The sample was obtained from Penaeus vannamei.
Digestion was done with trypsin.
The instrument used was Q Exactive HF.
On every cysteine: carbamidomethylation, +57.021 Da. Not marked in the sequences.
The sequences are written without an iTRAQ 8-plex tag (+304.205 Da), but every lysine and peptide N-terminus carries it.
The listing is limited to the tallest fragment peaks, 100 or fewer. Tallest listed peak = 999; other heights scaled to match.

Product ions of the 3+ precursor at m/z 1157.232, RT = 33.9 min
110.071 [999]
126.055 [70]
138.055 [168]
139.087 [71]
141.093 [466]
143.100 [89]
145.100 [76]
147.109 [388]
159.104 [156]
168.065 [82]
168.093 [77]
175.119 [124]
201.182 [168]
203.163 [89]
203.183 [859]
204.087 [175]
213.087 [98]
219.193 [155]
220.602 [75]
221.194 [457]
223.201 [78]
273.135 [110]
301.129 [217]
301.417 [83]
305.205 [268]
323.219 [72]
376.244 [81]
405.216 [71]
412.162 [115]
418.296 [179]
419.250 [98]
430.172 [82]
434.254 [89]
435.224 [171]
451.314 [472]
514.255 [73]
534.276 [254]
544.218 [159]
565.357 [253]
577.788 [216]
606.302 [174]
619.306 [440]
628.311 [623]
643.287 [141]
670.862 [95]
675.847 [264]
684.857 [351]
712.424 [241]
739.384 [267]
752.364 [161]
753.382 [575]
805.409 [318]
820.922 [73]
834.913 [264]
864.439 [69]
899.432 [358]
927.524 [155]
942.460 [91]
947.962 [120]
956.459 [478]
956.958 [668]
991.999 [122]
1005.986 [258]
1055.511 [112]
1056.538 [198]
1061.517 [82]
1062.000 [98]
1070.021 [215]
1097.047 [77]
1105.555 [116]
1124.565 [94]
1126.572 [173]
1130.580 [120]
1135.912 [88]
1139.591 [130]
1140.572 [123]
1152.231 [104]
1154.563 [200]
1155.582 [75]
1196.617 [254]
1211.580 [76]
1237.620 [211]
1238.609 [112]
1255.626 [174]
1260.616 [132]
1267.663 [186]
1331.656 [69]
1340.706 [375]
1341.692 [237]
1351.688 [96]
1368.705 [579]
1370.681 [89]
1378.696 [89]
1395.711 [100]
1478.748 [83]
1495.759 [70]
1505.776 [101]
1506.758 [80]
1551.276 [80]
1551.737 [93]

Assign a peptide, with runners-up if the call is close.
1. NDRDSYVTIHYENVQAGM[Oxidation]ESQFNK: 99%

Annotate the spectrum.
110.07 -> Imm-H; 956.96 -> b(13)++ M+1; 628.31 -> b(8)++; 1368.71 -> b(9); 753.38 -> b(10)++; 956.46 -> b(13)++; 451.31 -> y(1); 619.31 -> b(8)-H2O++; 1340.71 -> a(9); 899.43 -> b(12)++; 684.86 -> b(9)++; 805.41 -> b(4); 834.91 -> b(11)++; 675.85 -> b(9)-H2O++; 1005.99 -> b(14)++; 1196.62 -> y(8)-CH4SO; 534.28 -> b(2); 565.36 -> y(2); 712.42 -> y(3); 301.13 -> int(HY); 577.79 -> b(7)++; 1070.02 -> b(15)++; 1237.62 -> b(8)-H2O; 1154.56 -> b(7); 1255.63 -> b(8); 1126.57 -> a(7); 927.52 -> y(5); 1260.62 -> y(8); 1139.59 -> y(7)-CH4SO; 947.96 -> b(13)-NH3++; 1105.56 -> b(16)++; 412.16 -> int(HYE-H2O); 1055.51 -> b(6); 1238.61 -> b(8)-NH3; 273.14 -> int(HY-CO); 1505.78 -> b(10); 1395.71 -> y(10)-CH4SO; 419.25 -> b(1); 1351.69 -> b(9)-NH3; 1061.52 -> b(15)-NH3++; 430.17 -> int(HYE); 1097.05 -> b(16)-NH3++; 1331.66 -> y(9)

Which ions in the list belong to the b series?
b1, b2, b4, b6, b7, b8, b9, b10, b11, b12, b13, b14, b15 and b16.

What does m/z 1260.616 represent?
It is y(8) at m/z 1260.616: the last 8 residues (GMESQFNK), charge 1+.

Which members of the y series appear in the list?
y1, y2, y3, y5, y8 and y9.

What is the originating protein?
Metalloendopeptidase (Q20AS7), residues 156 to 179.